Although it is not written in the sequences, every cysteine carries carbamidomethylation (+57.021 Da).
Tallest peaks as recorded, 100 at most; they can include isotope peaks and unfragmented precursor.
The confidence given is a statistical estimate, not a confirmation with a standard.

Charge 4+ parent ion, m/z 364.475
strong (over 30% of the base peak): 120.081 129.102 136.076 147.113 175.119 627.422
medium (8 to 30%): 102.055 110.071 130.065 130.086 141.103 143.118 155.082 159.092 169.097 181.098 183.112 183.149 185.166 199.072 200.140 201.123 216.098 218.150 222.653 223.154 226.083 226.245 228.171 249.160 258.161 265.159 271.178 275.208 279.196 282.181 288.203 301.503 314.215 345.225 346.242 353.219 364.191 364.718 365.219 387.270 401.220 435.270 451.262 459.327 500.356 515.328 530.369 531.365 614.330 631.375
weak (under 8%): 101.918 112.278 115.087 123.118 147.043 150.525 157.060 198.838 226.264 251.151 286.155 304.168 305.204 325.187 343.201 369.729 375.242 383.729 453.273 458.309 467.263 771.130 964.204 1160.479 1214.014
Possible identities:
1) VKFPINEPAIAKK | possible, 50%
2) VKFPINEPALAKK | possible, 50%
Precursor neutral mass: 1453.871 Da
Peak assignments, taking the likeliest candidate: 129.102 is y1-H2O, 147.113 is y1, 627.422 is y6, 120.081 is imm(F), 130.086 is y1-NH3, 346.242 is y3, 102.055 is imm(E), 228.171 is b2, 459.327 is y4, 314.215 is y6²⁺, 530.369 is y5, 275.208 is y2, 375.242 is b3, 369.729 is y7-H2O²⁺

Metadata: The sample comes from Streptomyces peucetius subsp. caesius. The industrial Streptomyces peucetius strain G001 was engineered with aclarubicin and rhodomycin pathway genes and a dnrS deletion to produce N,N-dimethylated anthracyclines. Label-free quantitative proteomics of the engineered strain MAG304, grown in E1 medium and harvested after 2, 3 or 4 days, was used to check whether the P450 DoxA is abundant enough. Peptides were generated by digestion with trypsin. Precursors were fragmented using HCD; instrument: Q Exactive HF.